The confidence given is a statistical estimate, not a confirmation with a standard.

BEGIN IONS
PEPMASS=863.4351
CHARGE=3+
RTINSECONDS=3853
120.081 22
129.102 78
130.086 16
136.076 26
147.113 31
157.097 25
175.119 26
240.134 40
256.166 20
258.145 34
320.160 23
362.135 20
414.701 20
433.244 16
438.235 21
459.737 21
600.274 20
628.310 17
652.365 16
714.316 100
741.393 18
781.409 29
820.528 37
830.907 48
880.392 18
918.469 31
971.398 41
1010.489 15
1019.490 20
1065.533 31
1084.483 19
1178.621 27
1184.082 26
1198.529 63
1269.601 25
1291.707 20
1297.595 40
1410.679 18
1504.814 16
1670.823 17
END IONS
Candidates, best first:
- [Carbamyl]-ADDRVNPC[Carbamidomethyl]IGGVILFHETLYQK	99%
Mods: carbamylation on the N-terminus and carbamidomethylation on C8; Mass error: -0.7 ppm; Matched intensity: 71%; Bonds covered: 14 of 21; Taxon: Homo sapiens; Measured neutral mass: 2587.283 Da; Residues the ladder does not order: A1-V5, P7-C8, Y20-Q21
Ion assignments:
- 120.081: immonium F
- 129.102: y1-H2O
- 130.086: y1-NH3
- 136.076: immonium Y
- 147.113: y1
- 157.097: int. GV
- 258.145: y2-NH3
- 438.235: y3
- 459.737: y7++
- 600.274: b5
- 652.365: y5
- 714.316: b6
- 781.409: y6
- 918.469: y7
- 971.398: b8
- 1010.489: b18-H2O++
- 1019.490: b18++
- 1065.533: y8
- 1084.483: b9
- 1178.621: y9
- 1198.529: b11
- 1269.601: a12
- 1291.707: y10
- 1297.595: b12
- 1410.679: b13
- 1504.814: y13
- 1670.823: b15

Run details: The sample derives from Homo sapiens. Sample details: clinical group: histologically normal; time: adult; material: natural killer cells; extract: basic reversed-phase peptide fractionation; method: basic reversed-phase fractionation, LTQ Orbitrap Elite; fraction: 23. The fragmentation method was HCD.